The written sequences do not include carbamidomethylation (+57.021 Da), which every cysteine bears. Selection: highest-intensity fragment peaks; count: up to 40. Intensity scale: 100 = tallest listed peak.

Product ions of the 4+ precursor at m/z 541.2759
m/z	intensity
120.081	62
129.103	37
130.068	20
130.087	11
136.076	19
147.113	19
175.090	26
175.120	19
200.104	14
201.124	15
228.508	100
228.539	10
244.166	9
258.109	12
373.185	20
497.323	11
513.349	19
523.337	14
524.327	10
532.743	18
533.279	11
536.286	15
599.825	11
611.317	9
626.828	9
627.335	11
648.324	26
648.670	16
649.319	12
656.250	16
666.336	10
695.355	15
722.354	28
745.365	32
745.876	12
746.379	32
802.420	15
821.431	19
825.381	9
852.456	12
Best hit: MAQEVLTHLKEHPDAWTR (very likely)
Chemical formula: C95H148N28O28S
Share of listed intensity explained: 23%
Cleavages seen: 8 of 17
Species: Homo sapiens
Order not fixed by the main ion series: M1-Q3, E4-V5, L9-H12, P13-D14, A15-T17
Interpreted peaks: [(175.090, "a2"), (175.120, "y1"), (373.185, "y6^2"), (533.279, "y4"), (611.317, "y15^3"), (626.828, "y10^2"), (627.335, "y10^2 M+1"), (695.355, "y11^2"), (745.365, "y6"), (745.876, "y12^2"), (802.420, "y13^2")]

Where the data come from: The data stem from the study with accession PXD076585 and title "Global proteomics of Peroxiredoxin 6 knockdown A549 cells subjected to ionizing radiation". Species of origin: Homo sapiens. Experimental condition: strain: A549; material: cells. Protein digestion was performed with trypsin. Data were collected with HCD fragmentation on Orbitrap Exploris 480.